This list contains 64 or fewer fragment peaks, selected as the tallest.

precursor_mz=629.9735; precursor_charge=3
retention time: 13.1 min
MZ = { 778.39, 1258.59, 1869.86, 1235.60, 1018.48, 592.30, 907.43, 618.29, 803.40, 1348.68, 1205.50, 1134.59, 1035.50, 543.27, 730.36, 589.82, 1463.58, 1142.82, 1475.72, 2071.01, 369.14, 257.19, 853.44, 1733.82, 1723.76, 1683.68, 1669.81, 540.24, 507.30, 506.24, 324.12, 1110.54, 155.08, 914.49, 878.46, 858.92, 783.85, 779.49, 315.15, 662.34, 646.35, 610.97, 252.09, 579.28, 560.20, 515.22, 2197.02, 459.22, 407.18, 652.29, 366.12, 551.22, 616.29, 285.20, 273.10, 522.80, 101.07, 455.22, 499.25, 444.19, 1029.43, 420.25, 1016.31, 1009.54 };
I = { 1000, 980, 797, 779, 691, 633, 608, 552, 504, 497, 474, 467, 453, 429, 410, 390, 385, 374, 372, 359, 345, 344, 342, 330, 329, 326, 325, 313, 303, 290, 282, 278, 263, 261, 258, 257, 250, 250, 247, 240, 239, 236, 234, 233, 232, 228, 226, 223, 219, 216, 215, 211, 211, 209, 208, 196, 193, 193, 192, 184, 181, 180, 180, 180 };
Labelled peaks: 101.07 [imm. Q]; 155.08 [b2]; 444.19 [QEW internal]; 499.25 [QEQI internal]; 540.24 [b5]; 592.30 [y5]; 618.29 [y10²⁺]; 730.36 [y12-NH3²⁺]; 778.39 [y6]; 803.40 [y13²⁺]; 853.44 [b8]; 858.92 [y14-NH3²⁺]; 907.43 [y7]; 1018.48 [y8-NH3]; 1035.50 [y8]; 1110.54 [b10]; 1235.60 [y10]; 1348.68 [y11]; 1733.82 [y14]
Best hit: GPQEQITVQEWSDRKS
Certainty: 0.99
Other possibilities: none in contention
Modifications: none; Elemental formula: C80H126N24O29; Calculated monoisotopic mass: 1886.9123 Da; Cleavages seen: 8 of 15; Protein: Mammalian ependymin-related protein 1 (EPDR1, Q9UM22); Position in protein: 141-156; Protein's organism: Homo sapiens; Measured neutral mass: 1886.899 Da; Stretches of unproven order: G1-P2, E4-Q5, T7-V8, S12-S16

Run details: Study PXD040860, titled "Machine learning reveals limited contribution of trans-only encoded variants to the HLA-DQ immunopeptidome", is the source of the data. The sample is from Homo sapiens. Experimental condition: run type: fraction series; material: HLA-homozygous B lymphoblastoid cells; medium: RPMI with 15% fetal bovine serum and sodium pyruvate; extract: HLA-DQ-bound peptides (SPVL3 antibody affinity eluate); fraction: RP-HPLC fraction 19. The peptides were not produced by a protease digestion step. Instrument for these spectra: TripleTOF 5600.